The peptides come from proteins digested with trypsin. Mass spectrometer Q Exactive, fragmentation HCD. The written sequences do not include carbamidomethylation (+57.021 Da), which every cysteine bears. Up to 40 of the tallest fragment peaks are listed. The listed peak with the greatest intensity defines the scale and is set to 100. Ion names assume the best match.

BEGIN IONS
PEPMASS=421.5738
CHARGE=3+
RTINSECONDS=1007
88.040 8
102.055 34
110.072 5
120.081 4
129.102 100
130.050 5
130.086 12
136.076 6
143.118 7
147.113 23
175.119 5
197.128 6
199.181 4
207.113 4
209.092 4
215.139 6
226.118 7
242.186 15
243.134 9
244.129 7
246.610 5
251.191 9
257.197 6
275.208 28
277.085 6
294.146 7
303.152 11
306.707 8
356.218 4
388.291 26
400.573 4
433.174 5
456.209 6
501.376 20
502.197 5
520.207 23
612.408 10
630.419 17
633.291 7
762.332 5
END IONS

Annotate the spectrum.
y1: 147.113
y2: 275.208
y3: 388.291
y4: 501.376
y4++: 251.191
y5: 630.419
b2: 244.129
b4: 520.207
b5: 633.291
b6: 762.332
y1-H2O: 129.102
y1-NH3: 130.086
y2-H2O: 257.197
y5-H2O: 612.408
y5-H2O++: 306.707
b2-H2O: 226.118
b4-CH4SO: 456.209
b4-H2O: 502.197
a1: 88.040
internal-EL-CO: 215.139
internal-IK: 242.186
internal-EL: 243.134
internal-M[Oxidation]E: 277.085
internal-LEI: 356.218
imm(E): 102.055

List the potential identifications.
DKM[Oxidation]ELEIIKK
ID confidence: very high, 99%

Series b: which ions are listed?
b2, b4, b5 and b6.

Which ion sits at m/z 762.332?
Assignment for m/z 762.332: b6, i.e. the first 6 residues (DKMELE), charge 1+.

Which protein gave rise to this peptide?
Peptidase M24 (Cthe_0848, A3DDQ4, Acetivibrio thermocellus), residues 135 to 144.